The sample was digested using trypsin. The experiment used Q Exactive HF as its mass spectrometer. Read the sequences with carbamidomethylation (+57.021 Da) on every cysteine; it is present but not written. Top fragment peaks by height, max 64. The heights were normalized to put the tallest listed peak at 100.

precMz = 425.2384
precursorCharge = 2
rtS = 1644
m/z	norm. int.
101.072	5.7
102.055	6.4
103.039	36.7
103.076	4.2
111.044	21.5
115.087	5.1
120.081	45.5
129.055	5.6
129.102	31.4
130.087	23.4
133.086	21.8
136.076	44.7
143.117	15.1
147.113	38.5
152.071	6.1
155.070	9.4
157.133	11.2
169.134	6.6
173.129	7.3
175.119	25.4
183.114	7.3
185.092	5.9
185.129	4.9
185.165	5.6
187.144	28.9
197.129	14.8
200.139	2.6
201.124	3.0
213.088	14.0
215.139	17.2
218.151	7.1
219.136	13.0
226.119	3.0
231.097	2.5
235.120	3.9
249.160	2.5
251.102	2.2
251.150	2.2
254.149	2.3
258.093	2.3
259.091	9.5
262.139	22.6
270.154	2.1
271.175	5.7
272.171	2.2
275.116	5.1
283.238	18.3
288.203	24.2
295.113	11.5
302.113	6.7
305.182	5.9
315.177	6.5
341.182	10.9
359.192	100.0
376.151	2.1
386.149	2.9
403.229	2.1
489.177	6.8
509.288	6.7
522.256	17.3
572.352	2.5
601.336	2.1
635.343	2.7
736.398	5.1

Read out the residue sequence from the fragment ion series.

Charge 2+ and m/z 425.2384 put the neutral mass of the precursor at 848.462 Da.

Here is the y series, read from the C-terminus and starting from water plus a proton (19.018):
y1 147.113: +128.095 = K
y2 262.139: +115.026 = D
y3 359.192: +97.053 = P
y4 522.256: +163.064 = Y
y5 635.343: +113.087 = L/I
Step from the last y ion to MH+: 214.13 = possibly L/I + T (order not shown)

Reading, N- to C-terminus: <gap 214.13>LYPDK (unresolved stretches are given as masses). Each L may be isoleucine.

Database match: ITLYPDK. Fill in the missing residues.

214.13: IT, 214.132 by calculation
The peptide's calculated mass is 848.464 Da.

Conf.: 99%
Peak annotations: y_1-H2O = 129.102, y_1-NH3 = 130.087, imm Y = 136.076, y_1 = 147.113, PD-CO internal = 185.092, a_2 = 187.144, b_2-H2O = 197.129, PD internal = 213.088, b_2 = 215.139, y_2 = 262.139, y_3-H2O = 341.182, y_3 = 359.192, YPD internal = 376.151, y_4 = 522.256, y_5 = 635.343